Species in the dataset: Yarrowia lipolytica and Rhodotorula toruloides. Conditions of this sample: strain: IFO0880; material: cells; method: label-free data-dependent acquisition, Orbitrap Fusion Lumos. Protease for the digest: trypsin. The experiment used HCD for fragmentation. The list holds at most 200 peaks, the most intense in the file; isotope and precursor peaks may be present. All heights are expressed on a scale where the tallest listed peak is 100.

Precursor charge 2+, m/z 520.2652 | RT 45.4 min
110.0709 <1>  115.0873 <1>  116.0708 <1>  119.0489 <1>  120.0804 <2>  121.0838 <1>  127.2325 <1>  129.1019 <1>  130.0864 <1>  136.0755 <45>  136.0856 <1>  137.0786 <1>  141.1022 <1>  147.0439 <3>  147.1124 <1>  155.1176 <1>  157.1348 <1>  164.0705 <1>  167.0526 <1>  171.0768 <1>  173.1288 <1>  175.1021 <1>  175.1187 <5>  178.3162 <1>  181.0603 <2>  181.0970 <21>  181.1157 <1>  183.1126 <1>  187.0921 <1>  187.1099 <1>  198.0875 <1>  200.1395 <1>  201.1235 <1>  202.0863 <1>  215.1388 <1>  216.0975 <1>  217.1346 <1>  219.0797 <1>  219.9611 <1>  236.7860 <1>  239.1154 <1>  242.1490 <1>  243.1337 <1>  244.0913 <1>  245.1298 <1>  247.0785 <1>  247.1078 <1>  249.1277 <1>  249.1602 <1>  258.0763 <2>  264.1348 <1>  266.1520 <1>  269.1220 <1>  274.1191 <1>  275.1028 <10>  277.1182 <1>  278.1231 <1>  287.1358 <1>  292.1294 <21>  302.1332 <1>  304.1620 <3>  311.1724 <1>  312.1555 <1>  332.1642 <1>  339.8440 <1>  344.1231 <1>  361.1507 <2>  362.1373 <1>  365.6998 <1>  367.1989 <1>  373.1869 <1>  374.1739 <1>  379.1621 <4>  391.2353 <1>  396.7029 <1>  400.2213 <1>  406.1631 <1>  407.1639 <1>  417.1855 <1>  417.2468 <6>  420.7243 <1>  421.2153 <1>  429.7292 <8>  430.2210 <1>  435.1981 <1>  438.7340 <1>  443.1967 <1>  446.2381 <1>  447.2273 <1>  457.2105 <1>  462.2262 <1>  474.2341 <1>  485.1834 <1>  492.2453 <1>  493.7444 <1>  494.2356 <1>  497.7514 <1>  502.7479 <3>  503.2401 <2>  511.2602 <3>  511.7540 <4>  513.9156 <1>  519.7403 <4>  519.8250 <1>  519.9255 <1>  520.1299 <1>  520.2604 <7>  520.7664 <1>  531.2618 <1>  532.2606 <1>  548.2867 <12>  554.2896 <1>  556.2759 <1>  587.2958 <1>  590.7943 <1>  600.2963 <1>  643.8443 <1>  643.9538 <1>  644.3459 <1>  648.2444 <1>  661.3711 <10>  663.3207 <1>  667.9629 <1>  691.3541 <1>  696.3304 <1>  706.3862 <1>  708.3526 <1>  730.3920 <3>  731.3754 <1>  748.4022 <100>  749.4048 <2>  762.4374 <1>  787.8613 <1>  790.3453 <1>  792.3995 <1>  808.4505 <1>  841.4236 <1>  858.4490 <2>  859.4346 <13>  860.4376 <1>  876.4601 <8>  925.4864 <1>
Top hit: YQSLMLER - very strong
Modified residues: none
Calculated monoisotopic mass: 1038.5168 Da
Intensity explained: 75%
Backbone bonds with an ion: 7 of 7
Observed mass: 1038.516 Da
Fragment ions: 136.08 is Y immonium | 137.08 is Y immonium M+1 | 173.13 is internal SL-CO | 175.12 is y1 | 183.11 is internal SL-H2O | 198.09 is internal QS-H2O | 201.12 is internal SL | 215.14 is internal LE-CO | 216.10 is internal QS | 243.13 is internal LE | 245.13 is internal LM | 264.13 is a2 | 274.12 is b2-H2O | 275.10 is b2-NH3 | 287.14 is y2-NH3 | 292.13 is b2 | 304.16 is y2 | 332.16 is internal SLM | 361.15 is b3-H2O | 362.14 is b3-NH3 | 365.70 is y6-H2O²⁺ | 374.17 is internal MLE | 379.16 is b3 | 400.22 is y3-NH3 | 417.25 is y3 | 429.73 is y7-H2O²⁺ | 430.22 is y7-NH3²⁺ | 438.73 is y7²⁺ | 474.23 is b4-H2O | 492.25 is b4 | 511.26 is parent-H2O²⁺ | 511.75 is parent-NH3²⁺ | 531.26 is y4-NH3 | 548.29 is y4 | 661.37 is y5 | 730.39 is y6-H2O | 731.38 is y6-NH3 | 748.40 is y6 | 749.40 is y6 M+1 | 858.45 is y7-H2O | 859.43 is y7-NH3 | 860.44 is y7-NH3 M+1 | 876.46 is y7